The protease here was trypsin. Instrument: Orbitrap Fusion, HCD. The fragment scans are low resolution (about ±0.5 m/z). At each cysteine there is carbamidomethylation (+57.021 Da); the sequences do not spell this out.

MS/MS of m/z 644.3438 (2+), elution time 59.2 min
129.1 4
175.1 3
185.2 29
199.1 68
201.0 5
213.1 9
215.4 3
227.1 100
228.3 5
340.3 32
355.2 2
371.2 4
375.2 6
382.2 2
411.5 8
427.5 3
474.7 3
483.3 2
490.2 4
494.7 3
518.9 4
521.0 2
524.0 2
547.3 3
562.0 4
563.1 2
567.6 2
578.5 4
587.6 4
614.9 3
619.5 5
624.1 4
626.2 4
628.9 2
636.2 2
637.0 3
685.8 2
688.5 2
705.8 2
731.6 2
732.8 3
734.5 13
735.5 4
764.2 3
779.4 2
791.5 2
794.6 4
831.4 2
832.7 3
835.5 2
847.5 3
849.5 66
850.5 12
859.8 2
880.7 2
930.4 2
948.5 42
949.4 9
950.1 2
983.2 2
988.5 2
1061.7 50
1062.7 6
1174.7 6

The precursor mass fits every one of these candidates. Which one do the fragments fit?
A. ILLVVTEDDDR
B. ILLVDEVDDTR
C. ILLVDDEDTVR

Answer: C

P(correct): 0.99
Assignments:
m/z 227.1: b_2
m/z 199.1: a_2
m/z 849.5: y_7
m/z 1061.7: y_9
m/z 948.5: y_8
m/z 340.3: b_3
m/z 734.5: y_6
m/z 850.5: y_7 isotope
m/z 949.4: y_8 isotope
m/z 411.5: a_4
m/z 1062.7: y_9 isotope
m/z 1174.7: y_10
m/z 375.2: y_3
m/z 619.5: y_5
m/z 735.5: y_6 isotope
m/z 175.1: y_1
m/z 831.4: y_7-H2O